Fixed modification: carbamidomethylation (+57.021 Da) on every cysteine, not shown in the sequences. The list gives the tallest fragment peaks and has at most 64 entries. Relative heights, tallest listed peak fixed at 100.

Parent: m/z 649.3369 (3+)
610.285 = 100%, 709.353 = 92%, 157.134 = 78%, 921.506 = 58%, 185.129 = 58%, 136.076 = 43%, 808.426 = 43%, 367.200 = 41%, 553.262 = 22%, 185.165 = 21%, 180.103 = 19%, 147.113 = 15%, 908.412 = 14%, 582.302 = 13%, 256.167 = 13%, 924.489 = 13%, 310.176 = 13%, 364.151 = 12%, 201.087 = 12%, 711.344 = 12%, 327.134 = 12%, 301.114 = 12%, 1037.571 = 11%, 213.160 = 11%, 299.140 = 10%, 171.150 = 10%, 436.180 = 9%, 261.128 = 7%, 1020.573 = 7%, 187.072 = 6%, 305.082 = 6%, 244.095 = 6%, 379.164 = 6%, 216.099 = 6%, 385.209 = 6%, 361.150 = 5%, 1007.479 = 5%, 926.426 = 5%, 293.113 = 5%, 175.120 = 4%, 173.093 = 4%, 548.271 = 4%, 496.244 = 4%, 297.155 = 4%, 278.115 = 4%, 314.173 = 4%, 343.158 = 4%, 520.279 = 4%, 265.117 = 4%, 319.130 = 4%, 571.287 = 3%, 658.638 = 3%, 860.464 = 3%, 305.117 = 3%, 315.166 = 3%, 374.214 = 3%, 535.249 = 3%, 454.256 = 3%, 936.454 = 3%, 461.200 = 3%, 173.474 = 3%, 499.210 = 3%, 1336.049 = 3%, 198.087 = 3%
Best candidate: ALAEYYNTVLVVGGEGYK (prob. 99%)
PTMs: none | Elemental formula: C90H136N20O28 | Mass error: +2.9 ppm | Intensity explained: 86% | Cleavages seen: 15 of 17 | Protein: HAD-superfamily hydrolase (SMACR_05609, A0A8S8ZQK8) | Residues: 260-277 | Protein's organism: Sordaria macrospora | Order not fixed by the main ion series: A1-L2, N7-T8
Peak identities:
  136.076 imm Y
  147.113 y1
  157.134 a2
  173.093 int. AE-CO
  185.129 b2
  185.165 int. VL-CO
  187.072 int. GE
  198.087 int. NT-H2O
  201.087 int. AE
  213.160 int. VL
  216.099 int. NT
  244.095 int. GGE
  256.167 b3
  265.117 int. EY-CO
  278.115 int. YN
  293.113 int. EY
  297.155 int. NTV-H2O
  299.140 int. YY-CO
  301.114 int. GGEG
  310.176 y2
  314.173 int. LAE
  315.166 int. NTV
  327.134 int. YY
  361.150 int. YNT-H2O
  364.151 int. AEY
  367.200 y3
  379.164 int. YNT
  385.209 b4
  496.244 y4
  520.279 a5
  535.249 y5-H2O
  548.271 b5
  553.262 y5
  610.285 y6
  709.353 y7
  711.344 b6
  808.426 y8
  908.412 b8-H2O
  921.506 y9
  926.426 b8
  1007.479 b9-H2O
  1020.573 y10

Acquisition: The sample was prepared from Sordaria macrospora. Protein cleavage by trypsin. Fragment spectra were generated by HCD and measured on Q Exactive HF.